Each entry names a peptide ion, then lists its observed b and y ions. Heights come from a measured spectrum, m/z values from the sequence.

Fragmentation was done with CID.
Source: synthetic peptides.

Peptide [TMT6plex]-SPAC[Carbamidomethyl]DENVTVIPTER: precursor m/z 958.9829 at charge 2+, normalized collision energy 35
1742.847 : 11% (b14)
1600.764 : 87% (y14)
1503.711 : 6% (y13)
1432.674 : 12% (y12)
1415.704 : 82% (b11)
1302.620 : 40% (b10)
1272.643 : 16% (y11)
1203.551 : 18% (b9)
1157.616 : 100% (y10)
1102.504 : 33% (b8)
1028.573 : 35% (y9)
1003.435 : 23% (b7)
914.531 : 15% (y8)
889.392 : 21% (b6)
815.462 : 46% (y7)
800.885 : 8% (y14++)
760.350 : 94% (b5)
714.414 : 14% (y6)
645.323 : 9% (b4)
615.346 : 42% (y5)
502.262 : 80% (y4)
485.292 : 26% (b3)
457.769 : 4% (y8++)
405.209 : 2% (y3)
317.202 : 25% (b1)
304.162 : 1% (y2)

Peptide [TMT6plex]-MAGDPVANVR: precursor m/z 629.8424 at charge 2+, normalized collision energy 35
1084.566 : 3% (b9)
985.497 : 3% (b8)
898.474 : 6% (y9)
871.455 : 2% (b7)
827.437 : 3% (y8)
800.417 : 4% (b6)
770.416 : 1% (y7)
701.349 : 1% (b5)
655.389 : 100% (y6)
604.296 : 100% (b4)
489.269 : 2% (b3)
432.248 : 3% (b2)
361.211 : 4% (b1)

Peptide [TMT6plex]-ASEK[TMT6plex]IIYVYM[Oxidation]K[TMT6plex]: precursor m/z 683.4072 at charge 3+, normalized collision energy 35
1362.840 : 1% (b8)
1263.771 : 2% (b7)
1100.708 : 3% (b6)
1061.590 : 5% (y6)
987.624 : 2% (b5)
948.506 : 36% (y5)
874.540 : 8% (b4)
836.973 : 6% (b10++)
830.991 : 2% (y9++)
785.443 : 11% (y4)
766.470 : 10% (y8++)
763.455 : 34% (b9++)
686.374 : 1% (y3)
632.389 : 100% (b7++)
550.858 : 83% (b6++)
523.311 : 10% (y2)
517.282 : 8% (b3)
494.316 : 56% (b5++)
474.757 : 2% (y5++)
437.774 : 20% (b4++)
388.239 : 2% (b2)
376.276 : 16% (y1)
343.691 : 3% (y3++)
301.207 : 3% (b1)